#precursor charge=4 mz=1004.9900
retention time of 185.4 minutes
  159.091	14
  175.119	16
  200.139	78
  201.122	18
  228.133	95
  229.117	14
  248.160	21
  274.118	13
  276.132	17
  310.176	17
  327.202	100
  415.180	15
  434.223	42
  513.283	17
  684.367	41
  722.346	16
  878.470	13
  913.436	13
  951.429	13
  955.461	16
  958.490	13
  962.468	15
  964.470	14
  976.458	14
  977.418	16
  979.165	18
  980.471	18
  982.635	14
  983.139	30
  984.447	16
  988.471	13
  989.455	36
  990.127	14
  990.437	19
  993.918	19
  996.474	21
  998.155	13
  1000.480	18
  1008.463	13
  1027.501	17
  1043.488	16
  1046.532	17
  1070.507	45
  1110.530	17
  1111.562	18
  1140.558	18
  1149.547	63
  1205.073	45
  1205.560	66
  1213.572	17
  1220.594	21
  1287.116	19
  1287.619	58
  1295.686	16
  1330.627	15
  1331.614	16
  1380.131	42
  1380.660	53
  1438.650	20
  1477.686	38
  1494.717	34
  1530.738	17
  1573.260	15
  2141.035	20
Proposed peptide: NLVWTSGISALDGEFQSASEVDFYIDKDMIHIADTK via the M+1 peak 90%
PTMs: none
Theoretical neutral mass: 4014.9197 Da
Explained intensity: 53%
Backbone bonds with an ion: 15 of 35
Neutral mass: 4015.931 Da (M+1 peak)
Annotation: 159.091 (immonium W), 200.139 (a2), 201.122 (int IS), 228.133 (b2), 229.117 (int LD), 248.160 (y2), 276.132 (int FQ), 310.176 (b3-17), 327.202 (b3), 415.180 (int LDGE), 434.223 (y4), 513.283 (b4), 684.367 (y6), 958.490 (b9), 962.468 (y16^2+), 996.474 (y26^3+), 1000.480 (precursor-17^4+), 1070.507 (y18^2+), 1140.558 (y20-18^2+), 1149.547 (y20^2+), 1205.073 (y21-17^2+), 1213.572 (y21^2+), 1287.116 (y22^2+), 1287.619 (y22^2+ 13C), 1380.131 (y24^2+), 1573.260 (y28^2+)

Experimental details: The sample was sourced from Homo sapiens. The peptides result from digestion with trypsin. Note that fragmentation was by HCD.